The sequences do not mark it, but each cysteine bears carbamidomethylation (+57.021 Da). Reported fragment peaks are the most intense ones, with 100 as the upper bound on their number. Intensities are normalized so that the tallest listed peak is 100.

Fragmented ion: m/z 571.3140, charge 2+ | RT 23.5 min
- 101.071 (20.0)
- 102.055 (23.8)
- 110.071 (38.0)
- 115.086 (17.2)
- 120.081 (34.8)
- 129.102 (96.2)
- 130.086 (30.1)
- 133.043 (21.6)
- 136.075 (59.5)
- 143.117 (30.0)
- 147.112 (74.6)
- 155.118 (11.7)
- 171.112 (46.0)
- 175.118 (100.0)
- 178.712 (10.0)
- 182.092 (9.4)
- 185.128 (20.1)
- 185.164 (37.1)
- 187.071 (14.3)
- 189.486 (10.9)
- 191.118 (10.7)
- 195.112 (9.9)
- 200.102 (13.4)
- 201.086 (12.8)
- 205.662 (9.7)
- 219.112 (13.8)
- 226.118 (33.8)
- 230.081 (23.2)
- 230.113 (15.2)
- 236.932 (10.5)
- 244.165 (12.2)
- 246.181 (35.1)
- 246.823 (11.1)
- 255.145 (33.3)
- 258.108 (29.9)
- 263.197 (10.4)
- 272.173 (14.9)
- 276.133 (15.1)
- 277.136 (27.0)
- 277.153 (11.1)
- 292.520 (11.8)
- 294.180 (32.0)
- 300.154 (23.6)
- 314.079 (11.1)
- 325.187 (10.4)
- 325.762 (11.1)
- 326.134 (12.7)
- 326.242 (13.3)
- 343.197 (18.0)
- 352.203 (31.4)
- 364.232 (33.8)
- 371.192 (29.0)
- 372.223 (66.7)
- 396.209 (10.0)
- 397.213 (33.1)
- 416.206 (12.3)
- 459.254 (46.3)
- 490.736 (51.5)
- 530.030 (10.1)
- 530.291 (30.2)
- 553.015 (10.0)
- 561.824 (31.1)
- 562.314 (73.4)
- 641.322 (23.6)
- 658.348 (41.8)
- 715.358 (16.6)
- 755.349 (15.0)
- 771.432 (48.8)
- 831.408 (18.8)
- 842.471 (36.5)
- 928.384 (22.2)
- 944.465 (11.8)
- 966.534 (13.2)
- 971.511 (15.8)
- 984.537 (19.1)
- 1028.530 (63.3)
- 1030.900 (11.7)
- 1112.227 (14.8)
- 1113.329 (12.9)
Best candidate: LGEALQASPQK (99%)
Mods: none
Chemical formula: C49H84N14O17
Precursor error: -0.4 ppm
Share of listed intensity explained: 39%
Bonds covered: 9 of 10
Protein: Uncharacterized protein LOC116292322 (LOC116292322, A0A6P8HKN8)
Protein positions: 10-20
Measured neutral mass: 1140.613 Da
Fragment annotation: imm(Q) at 101.071 | imm(E) at 102.055 | y(1)-H2O at 129.102 | y(1)-NH3 at 130.086 | a(2) at 143.117 | y(1) at 147.112 | b(2) at 171.112 | internal-GEA at 258.108 | b(3) at 300.154 | a(4) at 343.197 | b(4) at 371.192 | y(3) at 372.223 | y(4) at 459.254 | y(5) at 530.291 | y(6)-NH3 at 641.322 | y(6) at 658.348 | y(7) at 771.432 | y(8) at 842.471 | y(9) at 971.511 | y(10) at 1028.530

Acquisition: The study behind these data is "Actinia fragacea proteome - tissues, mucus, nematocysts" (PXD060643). Derived from Actinia fragacea. Experimental condition: material: nematocysts; extract: SDT buffer protein extract, trypsin digest. Proteolytic enzyme: trypsin. Measured on Q Exactive HF.